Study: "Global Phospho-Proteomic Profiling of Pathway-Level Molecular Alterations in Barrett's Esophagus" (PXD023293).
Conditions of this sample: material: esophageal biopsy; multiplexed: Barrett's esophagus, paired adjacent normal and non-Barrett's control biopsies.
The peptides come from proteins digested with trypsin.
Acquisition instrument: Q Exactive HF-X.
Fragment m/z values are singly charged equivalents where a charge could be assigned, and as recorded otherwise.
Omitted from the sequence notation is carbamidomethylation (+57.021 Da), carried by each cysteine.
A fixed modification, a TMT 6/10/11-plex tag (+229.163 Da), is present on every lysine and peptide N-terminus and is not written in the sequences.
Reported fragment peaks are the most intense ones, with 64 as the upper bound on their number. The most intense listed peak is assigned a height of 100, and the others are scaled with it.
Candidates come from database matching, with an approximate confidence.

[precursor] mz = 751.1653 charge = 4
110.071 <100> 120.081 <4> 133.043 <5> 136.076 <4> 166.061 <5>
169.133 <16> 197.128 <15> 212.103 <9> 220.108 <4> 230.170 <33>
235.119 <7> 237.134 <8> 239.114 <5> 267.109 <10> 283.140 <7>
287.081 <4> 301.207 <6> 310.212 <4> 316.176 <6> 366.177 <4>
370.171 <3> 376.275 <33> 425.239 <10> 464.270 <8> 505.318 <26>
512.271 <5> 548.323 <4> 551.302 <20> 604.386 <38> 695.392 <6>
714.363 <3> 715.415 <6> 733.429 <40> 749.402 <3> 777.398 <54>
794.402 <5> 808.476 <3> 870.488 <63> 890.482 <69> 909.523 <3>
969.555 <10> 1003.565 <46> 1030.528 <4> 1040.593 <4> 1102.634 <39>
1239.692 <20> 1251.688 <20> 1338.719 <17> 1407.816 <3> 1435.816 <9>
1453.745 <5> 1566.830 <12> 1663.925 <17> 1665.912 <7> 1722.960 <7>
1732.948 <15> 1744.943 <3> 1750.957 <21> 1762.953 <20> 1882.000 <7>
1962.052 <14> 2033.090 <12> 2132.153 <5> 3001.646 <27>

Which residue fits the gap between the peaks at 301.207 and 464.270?
Measured gap 163.063 versus residue mass 163.063: a match to tyrosine (Y).

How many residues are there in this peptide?
23 residues.

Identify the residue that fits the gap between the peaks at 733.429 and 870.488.
A residue mass of 137.059, that of histidine (H), matches the observed gap of 137.059.

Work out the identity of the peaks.
* 110.071 = H immonium
* 136.076 = Y immonium
* 169.133 = int. PV-CO
* 197.128 = int. PV
* 212.103 = int. PN
* 230.170 = cleaved tag
* 235.119 = int. HP
* 237.134 = int. VH
* 239.114 = int. HE-CO
* 267.109 = int. HE
* 283.140 = int. PNA
* 301.207 = b1+
* 310.212 = int. PVL
* 366.177 = int. VHE
* 370.171 = int. SPNA
* 376.275 = y1+
* 425.239 = int. PVLD
* 464.270 = b2+
* 505.318 = y2+
* 512.271 = int. PVLDS
* 551.302 = b3+
* 604.386 = y3+
* 715.415 = y4-H2O+
* 733.429 = y4+
* 749.402 = a5+
* 777.398 = b5+
* 870.488 = y5+
* 890.482 = b6+
* 969.555 = y6+
* 1003.565 = b7+
* 1040.593 = y7+
* 1102.634 = b8+
* 1239.692 = b9+
* 1251.688 = y9+
* 1338.719 = y10+
* 1407.816 = a11+
* 1435.816 = b11+
* 1453.745 = y11+
* 1566.830 = y12+
* 1663.925 = b13+
* 1665.912 = y13+
* 1722.960 = a14+
* 1732.948 = b14-H2O+
* 1744.943 = y14-H2O+
* 1750.957 = b14+
* 1762.953 = y14+
* 1882.000 = y15-H2O+
* 1962.052 = b16+
* 2033.090 = b17+
* 2132.153 = b18+
* 3001.646 = parent+

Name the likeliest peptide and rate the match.
AYSPELIVHPVLDSPNAVHEVEK (prob. 99%)

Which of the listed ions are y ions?
y1, y2, y3, y4, y5, y6, y7, y9, y10, y11, y12, y13 and y14.

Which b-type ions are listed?
b1, b2, b3, b5, b6, b7, b8, b9, b11, b13, b14, b16, b17 and b18.

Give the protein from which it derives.
ATP-dependent (S)-NAD(P)H-hydrate dehydratase (NAXD, Q8IW45), residues 118 to 140.

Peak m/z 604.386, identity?
m/z 604.386 is identified as y3+, representing the last 3 residues (VEK), charge 1+.